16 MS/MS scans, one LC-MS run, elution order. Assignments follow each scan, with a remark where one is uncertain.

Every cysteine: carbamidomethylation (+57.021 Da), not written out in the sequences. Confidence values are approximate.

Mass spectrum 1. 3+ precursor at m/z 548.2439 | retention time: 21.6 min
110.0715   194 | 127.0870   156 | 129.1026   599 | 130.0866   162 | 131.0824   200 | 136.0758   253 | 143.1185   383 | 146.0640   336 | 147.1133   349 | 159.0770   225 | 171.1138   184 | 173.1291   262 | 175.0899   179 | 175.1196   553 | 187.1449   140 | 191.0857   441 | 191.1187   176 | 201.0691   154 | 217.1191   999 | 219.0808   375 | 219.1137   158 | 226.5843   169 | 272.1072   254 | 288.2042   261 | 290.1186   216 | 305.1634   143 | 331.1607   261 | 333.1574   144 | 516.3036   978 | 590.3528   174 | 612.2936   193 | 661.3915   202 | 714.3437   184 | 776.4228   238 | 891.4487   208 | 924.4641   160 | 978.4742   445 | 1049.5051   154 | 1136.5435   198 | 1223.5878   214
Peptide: Q[Deamidated]MMDASSDAPFKDAK
Posterior probability: 60%
Other candidates: QMMDASSDAPFKDAK via the M+1 peak (confidence 20%)
Either deamidation, or the instrument picked a heavier isotope.
Annotation under the best match:
mz,ion
129.1026,y1-H2O
978.4742,y9
147.1133,y1
776.4228,y7
891.4487,y8
1136.5435,y11
130.0866,y1-NH3

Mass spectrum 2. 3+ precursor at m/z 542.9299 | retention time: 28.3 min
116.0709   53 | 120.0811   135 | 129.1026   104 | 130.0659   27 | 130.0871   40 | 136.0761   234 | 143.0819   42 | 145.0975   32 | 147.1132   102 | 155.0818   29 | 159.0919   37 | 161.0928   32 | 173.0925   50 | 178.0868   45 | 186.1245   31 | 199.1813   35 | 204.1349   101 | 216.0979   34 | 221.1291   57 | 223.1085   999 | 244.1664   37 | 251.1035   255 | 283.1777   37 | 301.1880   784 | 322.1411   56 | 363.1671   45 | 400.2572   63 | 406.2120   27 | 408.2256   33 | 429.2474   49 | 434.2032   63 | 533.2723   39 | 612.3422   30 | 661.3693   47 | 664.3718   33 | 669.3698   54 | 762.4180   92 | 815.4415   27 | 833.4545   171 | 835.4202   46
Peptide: KGEEMTINYMPGQK via the M+1 peak
Posterior probability: 40%
Other candidates: -
Annotation:
mz,ion
136.0761,imm Y
129.1026,y1-H2O
147.1132,y1
429.2474,y4
130.0871,y1-NH3
186.1245,b2

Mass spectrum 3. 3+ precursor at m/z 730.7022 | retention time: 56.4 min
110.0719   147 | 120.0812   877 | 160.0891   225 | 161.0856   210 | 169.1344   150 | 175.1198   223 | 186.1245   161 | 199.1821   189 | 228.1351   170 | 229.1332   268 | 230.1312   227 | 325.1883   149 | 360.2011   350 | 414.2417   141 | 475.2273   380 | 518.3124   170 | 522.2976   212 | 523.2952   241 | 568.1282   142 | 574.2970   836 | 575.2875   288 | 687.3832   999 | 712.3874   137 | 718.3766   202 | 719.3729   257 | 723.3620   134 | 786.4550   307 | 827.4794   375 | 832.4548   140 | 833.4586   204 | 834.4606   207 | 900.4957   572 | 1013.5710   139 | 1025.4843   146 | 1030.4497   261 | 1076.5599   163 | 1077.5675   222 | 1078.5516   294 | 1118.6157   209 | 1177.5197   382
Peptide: SSSLQSHTSN[Deamidated]FLNVLVDANR
Posterior probability: 50%
Other candidates: SSSLQ[Deamidated]SHTSNFLNVLVDANR (confidence 35%)
The fragments leave the site open.
Annotation under the best match:
mz,ion
687.3832,y6
120.0812,imm F
574.2970,y5
900.4957,y8
1177.5197,b11
475.2273,y4
360.2011,y3
786.4550,y7
1030.4497,b10
175.1198,y1
228.1351,int. LN
110.0719,imm H
1013.5710,y9

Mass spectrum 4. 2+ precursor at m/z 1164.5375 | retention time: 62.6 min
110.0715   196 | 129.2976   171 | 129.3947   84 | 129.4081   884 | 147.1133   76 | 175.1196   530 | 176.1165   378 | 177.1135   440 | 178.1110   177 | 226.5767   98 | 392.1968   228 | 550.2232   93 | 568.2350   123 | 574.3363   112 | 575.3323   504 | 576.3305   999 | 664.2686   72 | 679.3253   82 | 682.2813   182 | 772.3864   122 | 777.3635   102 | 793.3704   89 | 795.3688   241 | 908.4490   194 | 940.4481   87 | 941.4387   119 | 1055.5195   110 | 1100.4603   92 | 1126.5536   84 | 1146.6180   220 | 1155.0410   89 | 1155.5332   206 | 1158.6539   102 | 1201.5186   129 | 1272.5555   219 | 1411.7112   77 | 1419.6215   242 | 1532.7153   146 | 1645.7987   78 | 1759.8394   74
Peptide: EEATHNLLFATCFNTWGGMK via the M+1 peak
Posterior probability: 99%
Other candidates: -
Annotation:
mz,ion
1419.6215,y12
795.3688,b7
392.1968,y4
1272.5555,y11
1155.5332,prec-NH3^2
110.0715,imm H
908.4490,b8
682.2813,b6
1532.7153,y13
1201.5186,y10
568.2350,b5
1055.5195,b9
777.3635,b7-H2O
550.2232,b5-H2O
1100.4603,y9
793.3704,y7
1155.0410,prec-H2O^2
940.4481,y8
1126.5536,b10
679.3253,y6
1645.7987,y14
147.1133,y1
1759.8394,y15
664.2686,b6-H2O

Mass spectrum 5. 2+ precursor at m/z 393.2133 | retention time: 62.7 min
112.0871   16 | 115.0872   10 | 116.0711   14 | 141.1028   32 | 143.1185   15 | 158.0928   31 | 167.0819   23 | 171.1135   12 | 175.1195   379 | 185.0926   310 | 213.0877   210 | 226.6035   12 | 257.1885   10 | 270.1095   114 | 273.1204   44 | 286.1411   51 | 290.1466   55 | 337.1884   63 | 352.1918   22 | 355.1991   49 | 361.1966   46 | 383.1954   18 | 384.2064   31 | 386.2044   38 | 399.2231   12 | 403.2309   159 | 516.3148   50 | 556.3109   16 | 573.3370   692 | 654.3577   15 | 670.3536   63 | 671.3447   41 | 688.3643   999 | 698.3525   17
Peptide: PDGLLDR
Posterior probability: 99%
Other candidates: -
Termini: one end was not made by the enzyme
Annotation:
mz,ion
688.3643,y6
573.3370,y5
175.1195,y1
185.0926,a2
213.0877,b2
403.2309,y3
270.1095,b3
670.3536,y6-H2O
290.1466,y2
286.1411,int. DGL
516.3148,y4
355.1991,a4
273.1204,y2-NH3
386.2044,y3-NH3
158.0928,y1-NH3
384.2064,prec-H2O^2
383.1954,b4
112.0871,imm R-NH3
556.3109,y5-NH3
143.1185,int. GL-CO
171.1135,int. GL
399.2231,int. DGLL

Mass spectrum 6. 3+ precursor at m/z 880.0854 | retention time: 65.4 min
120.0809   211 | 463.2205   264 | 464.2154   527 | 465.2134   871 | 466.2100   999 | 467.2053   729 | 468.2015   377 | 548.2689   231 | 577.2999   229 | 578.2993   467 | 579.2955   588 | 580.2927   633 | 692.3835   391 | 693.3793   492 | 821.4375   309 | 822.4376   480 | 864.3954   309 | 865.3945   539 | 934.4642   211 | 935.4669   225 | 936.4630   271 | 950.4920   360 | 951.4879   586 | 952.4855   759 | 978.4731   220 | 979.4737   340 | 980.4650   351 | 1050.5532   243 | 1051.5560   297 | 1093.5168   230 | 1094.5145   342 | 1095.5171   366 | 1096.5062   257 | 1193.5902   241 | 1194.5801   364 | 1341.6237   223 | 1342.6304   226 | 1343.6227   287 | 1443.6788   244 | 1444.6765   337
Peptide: VAGATYKTMEFSGTTIESLSMEER
Posterior probability: 60%
Other candidates: -
Annotation:
mz,ion
1194.5801,y10
1094.5145,b21-H2O^2
1444.6765,b14
1343.6227,b13
1093.5168,y9
120.0809,imm F

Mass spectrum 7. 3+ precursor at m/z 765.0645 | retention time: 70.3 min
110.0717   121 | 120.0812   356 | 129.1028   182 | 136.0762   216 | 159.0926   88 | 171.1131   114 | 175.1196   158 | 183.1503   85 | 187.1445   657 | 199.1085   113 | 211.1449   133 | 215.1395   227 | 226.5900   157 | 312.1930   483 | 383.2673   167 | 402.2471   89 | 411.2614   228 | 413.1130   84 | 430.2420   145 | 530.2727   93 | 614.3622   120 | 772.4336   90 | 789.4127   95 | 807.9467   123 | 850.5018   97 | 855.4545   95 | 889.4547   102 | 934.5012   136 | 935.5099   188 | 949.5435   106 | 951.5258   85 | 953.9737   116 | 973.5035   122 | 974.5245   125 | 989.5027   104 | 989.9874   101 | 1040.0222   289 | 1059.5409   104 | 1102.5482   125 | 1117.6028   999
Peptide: TLTAEAESFLKEGIQ[Deamidated]EQLER
Posterior probability: 45%
Other candidates: TLTAEAESFLKEGIQEQ[Deamidated]LER (confidence 40%)
The fragments leave the site open.
Annotation under the best match:
mz,ion
187.1445,a2
120.0812,imm F
1040.0222,y18^2
215.1395,b2
175.1196,y1
1102.5482,y9
973.5035,y8
953.9737,y16^2
989.5027,y17^2
889.4547,y15^2
789.4127,y13^2

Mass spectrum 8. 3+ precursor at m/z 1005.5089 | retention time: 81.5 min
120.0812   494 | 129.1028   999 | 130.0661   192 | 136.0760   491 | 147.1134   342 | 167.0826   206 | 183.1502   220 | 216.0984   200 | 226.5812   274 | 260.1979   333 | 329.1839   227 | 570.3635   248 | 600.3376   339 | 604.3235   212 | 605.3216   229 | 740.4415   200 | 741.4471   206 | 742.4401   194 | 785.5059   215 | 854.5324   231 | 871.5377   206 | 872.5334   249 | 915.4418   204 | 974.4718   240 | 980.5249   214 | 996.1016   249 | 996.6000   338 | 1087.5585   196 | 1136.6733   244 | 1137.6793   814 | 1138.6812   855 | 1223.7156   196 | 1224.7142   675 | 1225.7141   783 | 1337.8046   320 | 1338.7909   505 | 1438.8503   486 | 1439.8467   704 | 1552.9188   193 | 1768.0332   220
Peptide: IFHFNSEVLTSPTMQSTLFTAIQWSK via the M+1 peak
Posterior probability: 40%
Other candidates: IFHFNSEVLTSPTMQ[Deamidated]STLFTAIQWSK (confidence 20%)
Either deamidation, or the instrument picked a heavier isotope.
Annotation under the best match:
mz,ion
129.1028,y1-H2O
120.0812,imm F
147.1134,y1
974.4718,b8
980.5249,y8
1087.5585,b9

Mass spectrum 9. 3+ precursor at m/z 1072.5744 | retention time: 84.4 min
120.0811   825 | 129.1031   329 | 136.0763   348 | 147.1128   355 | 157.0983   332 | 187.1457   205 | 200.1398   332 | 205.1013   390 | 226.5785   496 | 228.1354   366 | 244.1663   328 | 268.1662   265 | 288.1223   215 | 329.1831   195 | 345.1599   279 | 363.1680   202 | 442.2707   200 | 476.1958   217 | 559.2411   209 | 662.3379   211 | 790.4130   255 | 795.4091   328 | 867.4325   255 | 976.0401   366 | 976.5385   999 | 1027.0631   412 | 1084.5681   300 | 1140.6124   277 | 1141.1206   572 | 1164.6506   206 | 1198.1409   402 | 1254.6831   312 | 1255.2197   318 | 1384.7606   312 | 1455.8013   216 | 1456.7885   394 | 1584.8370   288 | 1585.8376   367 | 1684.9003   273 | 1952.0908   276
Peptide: TMGGFTINIIDTPGLVEAGYVN[Deamidated]HQALELIK
Posterior probability: 35%
Other candidates: TMGGFTINIIDTPGLVEAGYVNHQ[Deamidated]ALELIK (confidence 25%)
The fragments leave the site open.
Annotation under the best match:
mz,ion
976.5385,y18^2
120.0811,imm F
1141.1206,y21^2
1027.0631,y19^2
1456.7885,y13
205.1013,a2
1585.8376,y14
228.1354,int. IN
147.1128,y1
136.0763,imm Y
200.1398,int. IN-CO
129.1031,y1-H2O
1254.6831,y23^2
1084.5681,y20^2
1952.0908,y18
1684.9003,y15
268.1662,int. PGL
476.1958,b5-H2O
187.1457,y3^2
363.1680,int. GGFT
442.2707,int. TINI
329.1831,int. TIN

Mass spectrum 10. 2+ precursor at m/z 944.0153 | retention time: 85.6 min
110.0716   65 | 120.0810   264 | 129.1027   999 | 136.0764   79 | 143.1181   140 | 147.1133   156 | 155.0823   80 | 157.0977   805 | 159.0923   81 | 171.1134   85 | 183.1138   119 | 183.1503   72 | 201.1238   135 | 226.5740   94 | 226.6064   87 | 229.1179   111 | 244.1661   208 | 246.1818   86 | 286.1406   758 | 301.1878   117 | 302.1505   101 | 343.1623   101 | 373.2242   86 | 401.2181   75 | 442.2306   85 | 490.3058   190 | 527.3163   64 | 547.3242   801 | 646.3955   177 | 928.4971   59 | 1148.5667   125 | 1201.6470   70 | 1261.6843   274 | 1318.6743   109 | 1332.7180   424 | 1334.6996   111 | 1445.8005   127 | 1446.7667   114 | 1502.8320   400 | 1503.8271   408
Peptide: VGIN[Deamidated]GRSVKM[Oxidation]VPASEVVK
Posterior probability: 45%
Other candidates: -
Annotation:
mz,ion
129.1027,a2
157.0977,b2
286.1406,int. GIN[Deamidated]
1503.8271,y14 13C
1502.8320,y14
147.1133,y1
343.1623,int. GIN[Deamidated]G
246.1818,y2
442.2306,b5

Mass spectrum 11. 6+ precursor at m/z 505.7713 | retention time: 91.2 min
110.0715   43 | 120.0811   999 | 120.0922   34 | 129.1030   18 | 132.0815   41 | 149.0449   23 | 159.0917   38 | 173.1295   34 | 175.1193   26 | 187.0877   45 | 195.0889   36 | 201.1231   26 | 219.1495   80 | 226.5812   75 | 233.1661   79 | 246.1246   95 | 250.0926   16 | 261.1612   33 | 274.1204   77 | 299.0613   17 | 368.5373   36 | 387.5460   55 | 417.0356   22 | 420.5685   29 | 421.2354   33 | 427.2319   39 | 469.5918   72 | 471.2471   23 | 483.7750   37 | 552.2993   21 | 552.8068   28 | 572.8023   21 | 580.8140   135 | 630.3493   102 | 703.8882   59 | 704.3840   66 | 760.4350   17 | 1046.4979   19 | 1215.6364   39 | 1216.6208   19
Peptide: SWLSTSHFVLGFFLFVGHLWHAGRAR via the M+1 peak
Posterior probability: 90%
Other candidates: -
Annotation:
mz,ion
120.0811,imm F
580.8140,y10^2
630.3493,y11^2
246.1246,a2
233.1661,int. FL-CO
274.1204,b2
469.5918,y12^3
704.3840,y12^2 13C
703.8882,y12^2
387.5460,y10^3
110.0715,imm H
427.2319,y7^2
159.0917,imm W
483.7750,y8^2
368.5373,y9^3
195.0889,int. GH
173.1295,int. LS-CO
261.1612,int. FL
420.5685,y11^3
201.1231,int. LS
175.1193,y1
552.2993,y9^2
760.4350,y13^2

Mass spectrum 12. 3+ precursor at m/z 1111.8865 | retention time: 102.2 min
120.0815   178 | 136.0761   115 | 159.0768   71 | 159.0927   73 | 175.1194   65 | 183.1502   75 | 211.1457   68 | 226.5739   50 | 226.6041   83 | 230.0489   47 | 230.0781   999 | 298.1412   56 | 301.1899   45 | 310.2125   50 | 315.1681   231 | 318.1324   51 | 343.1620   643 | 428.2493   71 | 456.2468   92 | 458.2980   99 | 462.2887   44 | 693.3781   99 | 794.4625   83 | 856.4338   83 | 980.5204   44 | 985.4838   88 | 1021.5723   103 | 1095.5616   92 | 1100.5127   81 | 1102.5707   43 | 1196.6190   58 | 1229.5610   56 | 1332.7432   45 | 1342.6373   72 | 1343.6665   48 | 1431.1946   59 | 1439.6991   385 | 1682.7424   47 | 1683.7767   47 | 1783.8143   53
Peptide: NN[Deamidated]IIPLVTVFHWDTPQDLEDEYGGFLSGR
Posterior probability: 50%
Other candidates: N[Deamidated]NIIPLVTVFHWDTPQDLEDEYGGFLSGR (confidence 40%)
The fragments leave the site open.
Annotation under the best match:
mz,ion
230.0781,b2
343.1620,b3
1439.6991,y25^2
315.1681,a3
120.0815,imm F
136.0761,imm Y
693.3781,y7
456.2468,b4
985.4838,y9
856.4338,y8
1100.5127,y10
183.1502,int. IP-CO
159.0927,imm W
1342.6373,y12
428.2493,a4
211.1457,int. IP
175.1194,y1
1431.1946,y25-NH3^2
1229.5610,y11
1783.8143,y16
310.2125,int. PLV
1682.7424,y15

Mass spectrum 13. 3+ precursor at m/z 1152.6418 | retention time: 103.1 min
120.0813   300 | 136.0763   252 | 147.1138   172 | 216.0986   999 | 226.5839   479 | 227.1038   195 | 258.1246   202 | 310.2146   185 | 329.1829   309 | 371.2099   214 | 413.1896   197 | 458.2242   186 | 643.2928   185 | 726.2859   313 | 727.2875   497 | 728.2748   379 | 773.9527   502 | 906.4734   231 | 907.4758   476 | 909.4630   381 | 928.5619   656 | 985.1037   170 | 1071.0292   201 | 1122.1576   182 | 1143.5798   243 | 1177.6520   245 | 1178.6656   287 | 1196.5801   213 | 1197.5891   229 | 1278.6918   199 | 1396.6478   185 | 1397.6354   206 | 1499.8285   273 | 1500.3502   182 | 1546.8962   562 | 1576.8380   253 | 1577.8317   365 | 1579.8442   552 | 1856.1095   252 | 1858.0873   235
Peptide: TNIEPEWMVLCLLPVLPPELRPIIQIEGGK via the M+1 peak
Posterior probability: 60%
Other candidates: -
Annotation:
mz,ion
216.0986,b2
928.5619,y17^2
1546.8962,y14
773.9527,y14^2
329.1829,b3
1856.1095,y17
1197.5891,b10-NH3 13C
1196.5801,b10-NH3
458.2242,b4
310.2146,int. LPV
643.2928,int. PEWMV
147.1138,y1
985.1037,y18^2

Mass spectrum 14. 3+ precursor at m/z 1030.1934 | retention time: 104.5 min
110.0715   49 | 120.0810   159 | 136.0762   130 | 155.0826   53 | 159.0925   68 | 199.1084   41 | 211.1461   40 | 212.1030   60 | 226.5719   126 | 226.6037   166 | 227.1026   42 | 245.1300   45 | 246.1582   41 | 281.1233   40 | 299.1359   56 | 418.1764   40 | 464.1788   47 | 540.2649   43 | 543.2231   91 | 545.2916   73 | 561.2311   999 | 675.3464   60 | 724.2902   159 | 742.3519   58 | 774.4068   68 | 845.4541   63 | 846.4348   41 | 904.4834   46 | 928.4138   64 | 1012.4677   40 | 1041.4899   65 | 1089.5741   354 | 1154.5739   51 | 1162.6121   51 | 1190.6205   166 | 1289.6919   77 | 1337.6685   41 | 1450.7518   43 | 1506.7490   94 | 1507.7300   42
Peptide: MAPEEALGELLQVSLGCVTPFAVVNESAR via the M+1 peak
Posterior probability: 45%
Other candidates: MAPEEAIGELLQVSLGCVTPFAVVNESAR via the M+1 peak (confidence 45%)
Mass alone cannot separate the I and L versions.
Annotation under the best match:
mz,ion
1089.5741,y10
1190.6205,y11
120.0810,imm F
1506.7490,y14
1289.6919,y12
545.2916,y10^2
774.4068,y7
1041.4899,b10
928.4138,b9
845.4541,y8
675.3464,y6
742.3519,b7
1154.5739,b11
246.1582,y2
418.1764,int. SLGC

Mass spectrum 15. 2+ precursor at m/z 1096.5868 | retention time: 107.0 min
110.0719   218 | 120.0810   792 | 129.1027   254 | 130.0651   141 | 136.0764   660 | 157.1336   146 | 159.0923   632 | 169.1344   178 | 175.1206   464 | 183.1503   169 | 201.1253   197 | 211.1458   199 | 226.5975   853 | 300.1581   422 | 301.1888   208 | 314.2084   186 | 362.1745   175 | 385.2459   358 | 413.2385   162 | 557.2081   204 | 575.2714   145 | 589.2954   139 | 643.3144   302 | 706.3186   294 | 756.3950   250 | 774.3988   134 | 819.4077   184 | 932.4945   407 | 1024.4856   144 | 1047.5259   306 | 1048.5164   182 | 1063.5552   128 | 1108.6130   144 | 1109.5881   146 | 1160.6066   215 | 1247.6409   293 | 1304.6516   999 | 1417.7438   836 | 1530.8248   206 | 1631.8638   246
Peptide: LADIM[Oxidation]TILGSIDIIMGEVDR via the M+1 peak
Posterior probability: 99%
Other candidates: -
Annotation:
mz,ion
1304.6516,y12
1417.7438,y13
175.1206,y1
300.1581,b3
932.4945,y8
385.2459,a4
1047.5259,y9
643.3144,b6-H2O
706.3186,y6
1247.6409,y11
756.3950,b7-H2O
1631.8638,y15
1160.6066,y10
1530.8248,y14
201.1253,int. SI
819.4077,y7
362.1745,int. IM[Oxidation]T
413.2385,b4
157.1336,a2
575.2714,y5
774.3988,b7

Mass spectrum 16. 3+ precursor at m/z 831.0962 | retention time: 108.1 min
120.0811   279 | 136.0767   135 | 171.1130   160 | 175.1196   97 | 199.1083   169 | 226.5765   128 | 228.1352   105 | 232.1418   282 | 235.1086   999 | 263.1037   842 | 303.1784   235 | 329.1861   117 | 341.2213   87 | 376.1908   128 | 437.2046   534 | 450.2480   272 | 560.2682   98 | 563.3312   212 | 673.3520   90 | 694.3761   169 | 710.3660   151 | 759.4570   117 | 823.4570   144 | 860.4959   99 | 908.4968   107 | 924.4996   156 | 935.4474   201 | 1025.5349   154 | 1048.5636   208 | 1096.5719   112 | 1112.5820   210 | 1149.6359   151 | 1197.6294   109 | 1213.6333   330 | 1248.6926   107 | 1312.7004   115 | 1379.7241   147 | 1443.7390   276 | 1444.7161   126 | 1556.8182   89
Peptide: DFIGSSTNLIMVTSTTLM[Oxidation]LFAGR
Posterior probability: 99%
Other candidates: -
Termini: one end was not made by the enzyme
Annotation:
mz,ion
235.1086,a2
263.1037,b2
1213.6333,y11
232.1418,y2
120.0811,imm F
1443.7390,y13
450.2480,y4
303.1784,y3
563.3312,y5
1112.5820,y10
935.4474,b9
171.1130,int. IG
924.4996,y8
710.3660,y6
1149.6359,y11-CH4SO
823.4570,y7
376.1908,b3
759.4570,y7-CH4SO
329.1861,int. TNL
1312.7004,y12
1248.6926,y12-CH4SO
228.1352,int. NL
175.1196,y1
1556.8182,y14
341.2213,int. NLI

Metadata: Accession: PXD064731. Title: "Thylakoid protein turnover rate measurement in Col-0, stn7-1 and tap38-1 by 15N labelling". Sample species: Arabidopsis thaliana. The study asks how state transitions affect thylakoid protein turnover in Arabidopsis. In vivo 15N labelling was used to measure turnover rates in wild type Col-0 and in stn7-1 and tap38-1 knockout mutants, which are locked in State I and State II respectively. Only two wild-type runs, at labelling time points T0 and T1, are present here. Experimental condition: strain: Col-0; genotype: wild type; treatment: 15N metabolic labelling. Proteins were subjected to digestion with trypsin. Instrument: Orbitrap Exploris 240, HCD.